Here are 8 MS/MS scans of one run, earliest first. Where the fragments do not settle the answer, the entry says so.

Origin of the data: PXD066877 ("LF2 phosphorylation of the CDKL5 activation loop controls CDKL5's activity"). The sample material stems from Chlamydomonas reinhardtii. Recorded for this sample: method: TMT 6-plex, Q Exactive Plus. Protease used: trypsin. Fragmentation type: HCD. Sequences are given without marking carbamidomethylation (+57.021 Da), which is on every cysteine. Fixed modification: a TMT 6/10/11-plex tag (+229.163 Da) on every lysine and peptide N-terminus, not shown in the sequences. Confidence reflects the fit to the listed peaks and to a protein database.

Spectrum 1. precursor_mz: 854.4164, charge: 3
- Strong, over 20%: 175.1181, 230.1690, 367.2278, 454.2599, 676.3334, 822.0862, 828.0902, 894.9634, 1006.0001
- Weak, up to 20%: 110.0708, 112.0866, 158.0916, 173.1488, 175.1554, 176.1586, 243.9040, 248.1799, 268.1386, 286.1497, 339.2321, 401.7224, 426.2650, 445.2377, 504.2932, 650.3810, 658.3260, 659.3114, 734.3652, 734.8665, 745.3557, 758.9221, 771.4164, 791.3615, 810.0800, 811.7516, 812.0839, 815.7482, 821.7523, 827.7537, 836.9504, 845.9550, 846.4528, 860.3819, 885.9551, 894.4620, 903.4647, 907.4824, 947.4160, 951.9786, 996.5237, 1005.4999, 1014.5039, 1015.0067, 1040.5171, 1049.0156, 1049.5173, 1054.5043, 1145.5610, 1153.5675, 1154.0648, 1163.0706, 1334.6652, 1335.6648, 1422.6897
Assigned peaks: 175.12 y1 +R, 676.33 y6, 791.36 y7 +N[+0.9840], 367.23 b1 +H, 454.26 b2 +S, 650.38 b4 +PV, 996.52 b8, 758.92 b13^2, 158.09 y1-17, 286.15 y2-17, 658.33 y6-18, 659.31 y6-17, 860.38 y8-18, 947.42 y9-98, 734.37 y14-98^2, 1005.50 y20-98^2, 1049.02 y21-98^2, 907.48 b7-18, 836.95 b15-98^2, 894.46 b16-98^2, 339.23 a1, 426.27 a2, 821.75 parent-98^3, 110.07 immonium H, 112.09 immonium R-17, 230.17 whole tag, 894.96 b16-98^2 isotope
Peptide: HSPVTSSAPGPLRS[+79.9663]SN[+0.9840]GTSQQR
Confidence in the match: 0.85
Could also be: something else (0.15)
Modified residues: phosphorylation on S14 and deamidation on N16 | Backbone bonds with an ion: 8 of 21 | Precursor neutral mass: 2560.227 Da

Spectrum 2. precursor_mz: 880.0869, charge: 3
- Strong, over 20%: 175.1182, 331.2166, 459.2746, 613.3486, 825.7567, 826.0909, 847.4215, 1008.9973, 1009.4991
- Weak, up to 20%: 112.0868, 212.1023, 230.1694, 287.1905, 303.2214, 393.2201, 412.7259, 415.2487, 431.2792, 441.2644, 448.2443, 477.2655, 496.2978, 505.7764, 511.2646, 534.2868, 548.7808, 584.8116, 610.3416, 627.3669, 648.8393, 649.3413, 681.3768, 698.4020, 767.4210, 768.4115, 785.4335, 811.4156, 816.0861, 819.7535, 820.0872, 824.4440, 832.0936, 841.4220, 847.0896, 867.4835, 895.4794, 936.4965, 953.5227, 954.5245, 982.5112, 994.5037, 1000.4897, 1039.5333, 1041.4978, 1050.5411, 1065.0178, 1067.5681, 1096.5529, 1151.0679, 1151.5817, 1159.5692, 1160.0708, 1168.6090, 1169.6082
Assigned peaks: 175.12 y1 +R, 331.22 b1 +T, 459.27 b2 +Q, 613.35 b4 +PG, 767.42 b6 +PG, 824.44 b7 +G, 895.48 b8 +A, 982.51 b9 +S, 1039.53 b10 +G, 1096.55 b11 +G, 627.37 y6-98, 698.40 y7-98, 785.43 y8-98, 393.22 y8-98^2, 953.52 y10-98, 477.27 y10-98^2, 505.78 y11-98^2, 1067.57 y12-98, 534.29 y12-98^2, 1168.61 y13-98, 584.81 y13-98^2, 648.84 y15-98^2, 441.26 b2-18, 303.22 a1, 431.28 a2, 867.48 a8, 847.09 parent-98^3, 212.10 internal GPG, 112.09 immonium R-17, 230.17 whole tag, 649.34 y15-98^2 isotope, 847.42 parent-98^3 isotope, 954.52 y10-98 isotope, 1169.61 y13-98 isotope
Peptide: TQPGPGGASGGM[+15.9949]GATGGPASAGGS[+79.9663]LRR isolated at M+1
Confidence in the match: 0.95
Could also be: TQPGPGGASGGM[+15.9949]GATGGPAS[+79.9663]AGGSLRR isolated at M+1 (0.05)
Modified residues: oxidation on M12 and phosphorylation on S24 | Backbone bonds with an ion: 10 of 26 | Precursor neutral mass: 2637.239 Da (M+1 peak)

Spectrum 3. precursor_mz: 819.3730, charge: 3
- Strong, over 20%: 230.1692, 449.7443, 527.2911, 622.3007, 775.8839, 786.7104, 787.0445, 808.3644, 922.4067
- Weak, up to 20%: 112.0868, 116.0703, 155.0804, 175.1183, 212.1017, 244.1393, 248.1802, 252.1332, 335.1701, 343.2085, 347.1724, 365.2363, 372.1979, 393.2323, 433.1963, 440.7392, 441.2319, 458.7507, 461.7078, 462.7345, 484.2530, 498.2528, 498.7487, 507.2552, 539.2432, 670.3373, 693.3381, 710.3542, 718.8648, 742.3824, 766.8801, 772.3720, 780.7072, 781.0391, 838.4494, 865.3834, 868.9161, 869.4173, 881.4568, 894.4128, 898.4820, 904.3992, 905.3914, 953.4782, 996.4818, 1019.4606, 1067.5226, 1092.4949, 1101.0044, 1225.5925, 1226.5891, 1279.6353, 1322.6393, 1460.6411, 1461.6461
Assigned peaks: 175.12 y1 +R, 393.23 b1 +Y, 622.30 b3 +ND, 693.34 b4 +A, 808.36 b5 +D, 865.38 b6 +G, 922.41 b7 +G, 1019.46 b8 +P, 1460.64 b13, 244.14 y2-18, 343.21 y3-18, 527.29 y5-18, 433.20 y7-17^2, 461.71 y8-17^2, 898.48 y9-98, 449.74 y9-98^2, 507.26 y10-98^2, 670.34 y14-98^2, 718.86 y15-98^2, 775.88 y17-98^2, 868.92 y19-98^2, 904.40 b7-18, 365.24 a1, 894.41 a7, 786.71 parent-98^3, 155.08 internal GP, 212.10 internal GGP, 252.13 internal GPP, 539.24 internal PPGTAN[+0.9840], 112.09 immonium R-17, 230.17 whole tag, 787.04 parent-98^3 isotope, 1461.65 b13 isotope
Peptide: YNDADGGPPGTAN[+0.9840]GGT[+79.9663]RPSVSR
Confidence in the match: 0.90
Could also be: none close
Modified residues: deamidation on N13 and phosphorylation on T16 | Backbone bonds with an ion: 9 of 21 | Precursor neutral mass: 2455.097 Da

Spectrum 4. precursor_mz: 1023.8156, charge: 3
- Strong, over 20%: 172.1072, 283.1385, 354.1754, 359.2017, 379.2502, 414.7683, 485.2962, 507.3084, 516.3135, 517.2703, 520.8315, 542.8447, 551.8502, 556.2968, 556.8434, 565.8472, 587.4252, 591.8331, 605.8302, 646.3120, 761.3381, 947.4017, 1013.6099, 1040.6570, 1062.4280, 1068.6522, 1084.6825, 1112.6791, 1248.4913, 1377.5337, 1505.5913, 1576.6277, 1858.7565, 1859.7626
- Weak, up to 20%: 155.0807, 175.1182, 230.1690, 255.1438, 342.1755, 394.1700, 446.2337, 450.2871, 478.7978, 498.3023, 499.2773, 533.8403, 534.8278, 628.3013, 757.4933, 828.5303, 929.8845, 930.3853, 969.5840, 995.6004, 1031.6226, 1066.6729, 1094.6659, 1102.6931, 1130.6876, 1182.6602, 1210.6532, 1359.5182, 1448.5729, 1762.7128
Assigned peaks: 175.12 y1 +R, 359.20 y3 +PS, 446.23 y4 +S, 517.27 y5 +A, 646.31 y6 +E, 761.34 y7 +D, 947.40 y9 +GE, 1062.43 y10 +D, 1248.49 y12 +GE, 1377.53 y13 +E, 1448.57 y14 +A, 1505.59 y15 +G, 1576.63 y16 +A, 1858.76 y19 +PGQ, 929.88 y19^2, 587.43 b1 +K, 499.28 b5^2, 556.30 b7^2 +GG, 1210.65 b8 +V, 605.83 b8^2, 342.18 y3-17, 628.30 y6-18, 1359.52 y13-18, 757.49 b3-98, 379.25 b3-98^2, 828.53 b4-98, 414.77 b4-98^2, 450.29 b5-98^2, 478.80 b6-98^2, 1013.61 b7-98, 507.31 b7-98^2, 1112.68 b8-98, 556.84 b8-98^2, 1182.66 a8, 155.08 internal PG, 283.14 internal PGQ, 354.18 internal PGQA, 230.17 whole tag, 930.39 y19^2 isotope, 1859.76 y19 isotope
Peptide: KTS[+79.9663]AAGGVPGQAGAEGEDGEDEASPSR isolated at M+1
Confidence in the match: 0.85
Could also be: KT[+79.9663]SAAGGVPGQAGAEGEDGEDEASPSR isolated at M+1 (0.15)
Modified residues: phosphorylation on S3 | Backbone bonds with an ion: 17 of 26 | Precursor neutral mass: 3068.425 Da (M+1 peak)

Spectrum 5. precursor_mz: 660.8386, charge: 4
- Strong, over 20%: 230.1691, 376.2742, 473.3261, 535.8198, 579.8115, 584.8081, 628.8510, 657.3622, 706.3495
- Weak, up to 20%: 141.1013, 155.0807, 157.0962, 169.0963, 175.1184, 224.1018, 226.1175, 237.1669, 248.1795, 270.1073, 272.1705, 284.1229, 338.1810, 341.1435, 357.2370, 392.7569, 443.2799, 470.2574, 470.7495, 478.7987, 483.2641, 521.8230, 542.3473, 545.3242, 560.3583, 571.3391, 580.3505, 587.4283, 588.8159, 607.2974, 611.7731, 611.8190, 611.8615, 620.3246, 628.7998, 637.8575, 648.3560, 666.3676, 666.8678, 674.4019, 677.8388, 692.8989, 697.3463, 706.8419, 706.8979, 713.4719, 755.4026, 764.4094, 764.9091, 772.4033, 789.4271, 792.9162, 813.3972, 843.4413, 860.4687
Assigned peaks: 376.27 y1 +K, 473.33 y2 +P, 237.17 y2^2, 560.36 y3 +S, 674.40 y4 +N, 789.43 y5 +D, 860.47 y6 +A, 587.43 b1 +K, 584.81 b7^2, 620.32 b8^2 +A, 677.84 b9^2 +D, 706.35 b10^2 +G, 813.40 b12^2 +VD, 542.35 y3-18, 272.17 y3-17^2, 772.40 y5-17, 843.44 y6-17, 470.26 y7-18^2, 470.75 y7-17^2, 713.47 b3-98, 357.24 b3-98^2, 392.76 b4-98^2, 443.28 b5-98^2, 483.26 b5-18^2, 478.80 b6-98^2, 535.82 b7-98^2, 571.34 b8-98^2, 611.82 b8-17^2, 628.85 b9-98^2, 657.36 b10-98^2, 697.35 b10-18^2, 706.90 b11-98^2, 764.41 b12-98^2, 792.92 b13-98^2, 141.10 internal PA-28, 155.08 internal GP, 157.10 internal GV, 169.10 internal PA, 226.12 internal GPA, 270.11 internal DGP, 284.12 internal PAD, 341.14 internal DGPA, 230.17 whole tag, 764.91 b12-98^2 isotope
Peptide: KGS[+79.9663]ATANADGVDGPADNSPK isolated at M+1
Confidence in the match: 0.98
Could also be: none close
Modified residues: phosphorylation on S3 | Backbone bonds with an ion: 12 of 19 | Precursor neutral mass: 2639.325 Da (M+1 peak)

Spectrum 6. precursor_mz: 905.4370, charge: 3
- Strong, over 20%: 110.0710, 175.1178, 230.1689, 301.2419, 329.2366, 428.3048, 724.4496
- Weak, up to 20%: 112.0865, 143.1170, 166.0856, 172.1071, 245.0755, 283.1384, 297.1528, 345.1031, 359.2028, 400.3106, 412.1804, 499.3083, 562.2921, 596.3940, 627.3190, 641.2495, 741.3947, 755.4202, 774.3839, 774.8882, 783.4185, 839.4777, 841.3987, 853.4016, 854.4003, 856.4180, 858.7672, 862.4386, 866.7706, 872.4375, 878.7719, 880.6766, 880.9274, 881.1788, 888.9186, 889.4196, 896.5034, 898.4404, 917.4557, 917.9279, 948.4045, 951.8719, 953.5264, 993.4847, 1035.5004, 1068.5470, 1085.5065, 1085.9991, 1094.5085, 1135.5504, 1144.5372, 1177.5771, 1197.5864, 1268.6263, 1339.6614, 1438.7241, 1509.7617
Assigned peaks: 175.12 y1 +R, 499.31 y4 +PAR, 329.24 b1 +V, 428.30 b2 +V, 596.39 b4 +PA, 724.45 b5 +Q, 839.48 b6 +D, 896.50 b7 +G, 953.53 b8 +G, 1068.55 b9 +D, 1197.59 b10 +E, 1268.63 b11 +A, 1339.66 b12 +A, 1438.72 b13 +V, 1509.76 b14 +A, 783.42 y8-98, 898.44 y9-98, 1035.50 y10-98, 1177.58 y12-98, 774.38 y16-98^2, 888.92 y19-98^2, 1094.51 y23-98^2, 301.24 a1, 400.31 a2, 872.44 parent-98^3, 245.08 internal DE, 297.15 internal PAQ, 345.10 internal DGGD, 412.18 internal PAQD, 110.07 immonium H, 112.09 immonium R-17, 230.17 whole tag, 774.89 y16-98^2 isotope, 889.42 y19-98^2 isotope
Peptide: VVPAQDGGDEAAVAAHDAGSS[+79.9663]PARR isolated at M+1
Confidence in the match: 0.75
Could also be: VVPAQDGGDEAAVAAHDAGS[+79.9663]SPARR isolated at M+1 (0.20)
Precursor neutral mass: 2713.289 Da (M+1 peak)

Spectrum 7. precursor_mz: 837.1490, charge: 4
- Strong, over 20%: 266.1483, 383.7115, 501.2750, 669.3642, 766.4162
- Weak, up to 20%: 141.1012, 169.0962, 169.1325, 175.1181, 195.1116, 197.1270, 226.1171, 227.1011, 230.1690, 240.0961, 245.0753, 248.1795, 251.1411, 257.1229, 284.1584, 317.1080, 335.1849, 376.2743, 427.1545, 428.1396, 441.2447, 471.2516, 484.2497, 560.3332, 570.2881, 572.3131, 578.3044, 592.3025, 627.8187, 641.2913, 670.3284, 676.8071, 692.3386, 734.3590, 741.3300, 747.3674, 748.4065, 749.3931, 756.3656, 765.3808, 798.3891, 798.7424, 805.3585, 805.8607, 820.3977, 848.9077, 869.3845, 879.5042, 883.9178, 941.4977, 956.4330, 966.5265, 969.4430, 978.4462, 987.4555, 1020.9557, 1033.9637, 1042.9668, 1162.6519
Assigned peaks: 175.12 y1 +R, 501.28 y5, 251.14 y5^2, 572.31 y6 +A, 669.36 y7 +P, 335.18 y7^2, 766.42 y8 +P, 383.71 y8^2, 879.50 y9 +L, 966.53 y10 +S, 1162.65 y12 +PV, 560.33 b3 +SSR, 641.29 b11^2, 676.81 b12^2 +A, 741.33 b13^2 +E, 805.36 b14^2 +Q, 869.38 b15^2 +Q, 484.25 y5-17, 748.41 y8-18, 749.39 y8-17, 941.50 b7-98, 471.25 b7-98^2, 592.30 b11-98^2, 627.82 b12-98^2, 692.34 b13-98^2, 756.37 b14-98^2, 820.40 b15-98^2, 848.91 b16-98^2, 978.45 b19-98^2, 1042.97 b20-98^2, 141.10 internal PA-28, 169.10 internal PA, 169.13 internal PV-28, 195.11 internal PP, 197.13 internal PV, 226.12 internal APG, 227.10 internal EP, 245.08 internal DE, 257.12 internal QQ, 266.15 internal PPA, 284.16 internal PVS, 317.11 internal GSGD, 230.17 whole tag, 805.86 b14^2 isotope
Peptide: SSRPNTS[+79.9663]GGGAAEQQGSGDEPVSLPPAPGATR isolated at M+1
Confidence in the match: 0.60
Could also be: SSRPNT[+79.9663]SGGGAAEQQGSGDEPVSLPPAPGATR isolated at M+1 (0.35)
Precursor neutral mass: 3344.567 Da (M+1 peak)

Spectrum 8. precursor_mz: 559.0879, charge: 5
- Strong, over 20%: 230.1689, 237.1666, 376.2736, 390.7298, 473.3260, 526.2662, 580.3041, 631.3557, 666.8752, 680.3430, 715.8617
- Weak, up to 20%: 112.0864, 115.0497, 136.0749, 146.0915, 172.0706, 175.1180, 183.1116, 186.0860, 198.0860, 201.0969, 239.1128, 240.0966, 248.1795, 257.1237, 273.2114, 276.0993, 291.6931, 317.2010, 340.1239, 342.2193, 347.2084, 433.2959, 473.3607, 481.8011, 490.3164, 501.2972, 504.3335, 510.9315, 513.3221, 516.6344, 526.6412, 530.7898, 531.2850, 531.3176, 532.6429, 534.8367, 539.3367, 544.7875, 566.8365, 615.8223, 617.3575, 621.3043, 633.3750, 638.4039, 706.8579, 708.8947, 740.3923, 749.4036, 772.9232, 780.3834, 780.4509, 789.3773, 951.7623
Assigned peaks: 376.27 y1 +K, 473.33 y2 +P, 237.17 y2^2, 501.30 b2 +DR, 544.79 b7^2, 580.30 b8^2 +A, 615.82 b9^2 +A, 680.34 b10^2 +E, 715.86 b11^2 +A, 789.38 b12^2 +M[+15.9949], 780.45 b5-98, 390.73 b5-98^2, 531.32 b8-98^2, 566.84 b9-98^2, 631.36 b10-98^2, 666.88 b11-98^2, 706.86 b11-18^2, 740.39 b12-98^2, 317.20 a1, 115.05 internal GG, 172.07 internal GGG, 186.09 internal QG, 257.12 internal QQ, 276.10 internal M[+15.9949]Q, 112.09 immonium R-17, 230.17 whole tag
Peptide: DRPIS[+79.9663]PLAAEAM[+15.9949]QQQGGGGGAPK isolated at M+1
Confidence in the match: 0.90
Could also be: none close
Modified residues: phosphorylation on S5 and oxidation on M12 | Backbone bonds with an ion: 9 of 22 | Precursor neutral mass: 2790.403 Da (M+1 peak)